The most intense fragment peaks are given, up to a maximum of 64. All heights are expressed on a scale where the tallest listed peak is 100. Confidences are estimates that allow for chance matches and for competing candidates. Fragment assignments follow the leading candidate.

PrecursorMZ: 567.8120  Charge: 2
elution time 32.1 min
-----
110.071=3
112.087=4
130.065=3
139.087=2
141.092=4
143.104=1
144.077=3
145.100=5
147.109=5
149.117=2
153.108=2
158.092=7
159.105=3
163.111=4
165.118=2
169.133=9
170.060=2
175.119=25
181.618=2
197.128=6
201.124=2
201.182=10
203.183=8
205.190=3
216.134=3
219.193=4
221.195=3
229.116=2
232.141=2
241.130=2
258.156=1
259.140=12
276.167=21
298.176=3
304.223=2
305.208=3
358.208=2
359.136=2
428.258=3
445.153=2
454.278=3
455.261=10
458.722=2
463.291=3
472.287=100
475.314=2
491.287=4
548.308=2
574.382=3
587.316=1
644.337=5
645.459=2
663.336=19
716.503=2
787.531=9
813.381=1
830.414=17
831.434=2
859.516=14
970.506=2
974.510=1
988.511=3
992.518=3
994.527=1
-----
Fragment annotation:
  472.287 y4
  175.119 y1
  276.167 y2
  663.336 b3
  259.140 y2-NH3
  455.261 y4-NH3
  169.133 internal-PV-CO
  158.092 y1-NH3
  197.128 internal-PV
  644.337 y6
  491.287 b1
  112.087 immonium R-NH3
  454.278 y4-H2O
  298.176 internal-PVT
  463.291 a1
  548.308 b2
  358.208 y3-NH3
  201.124 internal-VT
  258.156 y2-H2O
  587.316 y5
Sequences that fit:
1) [iTRAQ8plex]-WGDPVTR	95%
Modified residues: an iTRAQ 8-plex tag on the N-terminus; Chemical formula: C44[13C]7H79N14[15N]O14; Calculated mass: 1133.6136 Da; Intensity explained: 60%; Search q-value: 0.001; Species: Capra hircus

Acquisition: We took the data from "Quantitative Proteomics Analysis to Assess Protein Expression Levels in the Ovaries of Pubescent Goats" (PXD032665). The sample material stems from Capra hircus. Experimental condition: strain: Anhui white goat; material: ovary; itraq mix: prepubertal and pubertal ovaries. Proteolytic enzyme: trypsin. Analysis was carried out on Q Exactive HF.